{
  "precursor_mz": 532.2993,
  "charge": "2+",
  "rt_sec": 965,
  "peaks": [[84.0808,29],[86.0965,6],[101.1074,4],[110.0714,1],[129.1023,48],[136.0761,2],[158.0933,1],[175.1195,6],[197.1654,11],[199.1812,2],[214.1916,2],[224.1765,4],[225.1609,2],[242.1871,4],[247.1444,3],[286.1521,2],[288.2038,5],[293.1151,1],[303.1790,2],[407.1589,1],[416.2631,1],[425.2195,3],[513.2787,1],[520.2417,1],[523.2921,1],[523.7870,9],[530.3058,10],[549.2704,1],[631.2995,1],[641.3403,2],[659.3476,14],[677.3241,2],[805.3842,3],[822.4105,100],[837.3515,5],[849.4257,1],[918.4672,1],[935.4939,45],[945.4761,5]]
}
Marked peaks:
175.1195	y1
303.1790	y2
416.2631	y3
530.3058	y4
659.3476	y5
822.4105	y6
935.4939	y7
242.1871	b2
158.0933	y1-NH3
286.1521	y2-NH3
513.2787	y4-NH3
641.3403	y5-H2O
805.3842	y6-NH3
918.4672	y7-NH3
224.1765	b2-H2O
225.1609	b2-NH3
101.1074	a1
214.1916	a2
523.2921	p-H2O++
523.7870	p-NH3++
293.1151	int. YE
407.1589	int. YEN
520.2417	int. IYEN
84.0808	K-NH3 immonium
86.0965	L/I immonium
136.0761	Y immonium
Peptide call: KIYENIQR (secure)
Monoisotopic mass: 1062.5822 Da | Precursor error: +1.7 ppm | Matched intensity: 74% | Cleavages seen: 7 of 7 | Taxon: Toxoplasma gondii | Precursor neutral mass: 1062.584 Da | Order not shown by the fragments: none

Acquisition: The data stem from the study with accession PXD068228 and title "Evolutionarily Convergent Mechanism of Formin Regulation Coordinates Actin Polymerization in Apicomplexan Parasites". Sample source (organism): Toxoplasma gondii ME49. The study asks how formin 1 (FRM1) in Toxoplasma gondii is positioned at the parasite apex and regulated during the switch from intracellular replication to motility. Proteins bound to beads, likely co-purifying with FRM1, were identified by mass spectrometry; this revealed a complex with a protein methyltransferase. Experimental condition: strain: ME49; extract: in-gel tryptic digest. The protein sample was treated with trypsin for digestion. The mass spectrometer was Orbitrap Eclipse.